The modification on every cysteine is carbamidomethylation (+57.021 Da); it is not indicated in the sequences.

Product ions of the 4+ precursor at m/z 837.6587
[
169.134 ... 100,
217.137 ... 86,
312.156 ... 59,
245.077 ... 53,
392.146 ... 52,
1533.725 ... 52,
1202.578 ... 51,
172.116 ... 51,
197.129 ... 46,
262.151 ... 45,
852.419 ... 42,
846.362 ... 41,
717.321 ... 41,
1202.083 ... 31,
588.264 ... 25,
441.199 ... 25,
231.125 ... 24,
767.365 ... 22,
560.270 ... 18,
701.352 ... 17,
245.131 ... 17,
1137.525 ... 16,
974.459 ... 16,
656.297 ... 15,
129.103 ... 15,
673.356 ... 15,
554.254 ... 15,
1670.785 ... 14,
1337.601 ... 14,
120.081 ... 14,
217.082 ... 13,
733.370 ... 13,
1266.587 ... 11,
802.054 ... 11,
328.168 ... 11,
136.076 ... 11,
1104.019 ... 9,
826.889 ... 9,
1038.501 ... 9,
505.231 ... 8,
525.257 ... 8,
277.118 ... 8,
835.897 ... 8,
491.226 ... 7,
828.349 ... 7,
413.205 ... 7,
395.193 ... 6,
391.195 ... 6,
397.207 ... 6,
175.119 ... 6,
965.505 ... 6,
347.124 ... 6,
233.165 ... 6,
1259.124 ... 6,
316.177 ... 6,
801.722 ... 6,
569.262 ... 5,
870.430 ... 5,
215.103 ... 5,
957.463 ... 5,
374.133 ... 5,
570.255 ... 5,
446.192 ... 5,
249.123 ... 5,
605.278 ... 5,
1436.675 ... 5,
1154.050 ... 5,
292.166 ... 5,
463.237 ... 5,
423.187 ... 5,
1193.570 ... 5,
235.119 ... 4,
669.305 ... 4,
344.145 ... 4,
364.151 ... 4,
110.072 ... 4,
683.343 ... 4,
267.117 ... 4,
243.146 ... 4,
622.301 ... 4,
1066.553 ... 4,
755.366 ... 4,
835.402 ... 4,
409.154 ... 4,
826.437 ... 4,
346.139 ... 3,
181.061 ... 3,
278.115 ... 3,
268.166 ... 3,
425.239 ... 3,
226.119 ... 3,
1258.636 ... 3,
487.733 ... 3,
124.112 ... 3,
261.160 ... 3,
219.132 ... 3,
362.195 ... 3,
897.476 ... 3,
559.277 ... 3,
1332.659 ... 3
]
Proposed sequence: MLPVDEFLPVMYNKHPVAEYKEYYESR, confident
Mods: none; Monoisotopic mass: 3346.6043 Da; Mass error: +0.4 ppm; Intensity explained: 60%; Stretches of unproven order: M1-L2, P3-L8, P9-V10, Y12-K14, A18-E19
Fragment ions: 110.072 (immonium H), 120.081 (immonium F), 136.076 (immonium Y), 175.119 (y1), 217.137 (a2), 245.131 (b2), 262.151 (y2), 268.166 (int. PVA), 312.156 (int. PVD), 328.168 (int. PVM), 344.145 (int. VDE), 346.139 (int. AEY-H2O), 364.151 (int. AEY), 374.133 (int. DEF-H2O), 391.195 (y3), 392.146 (int. DEF), 397.207 (int. PVAE), 409.154 (int. MYN), 425.239 (int. LPVD), 441.199 (int. PVDE), 487.733 (y7^2+), 505.231 (int. DEFL), 554.254 (y4), 560.270 (int. PVAEY), 569.262 (y8^2+), 588.264 (int. PVDEF), 605.278 (int. PVMYN), 669.305 (y10^2+), 701.352 (int. PVDEFL), 717.321 (y5), 733.370 (int. PVMYNK), 767.365 (y12^2+), 801.722 (y19^3+), 802.054 (y19^3+ isotope), 826.889 (y13-H2O^2+), 828.349 (y6-H2O), 835.897 (y13^2+), 846.362 (y6), 974.459 (y7), 1038.501 (y16^2+), 1104.019 (y17^2+), 1137.525 (y8), 1193.570 (y19-NH3^2+), 1202.083 (y19^2+), 1202.578 (y19^2+ isotope), 1337.601 (y10), 1436.675 (y11), 1533.725 (y12), 1670.785 (y13)

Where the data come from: The sample was obtained from Homo sapiens. Proteolysis: trypsin. Fragmentation | HCD.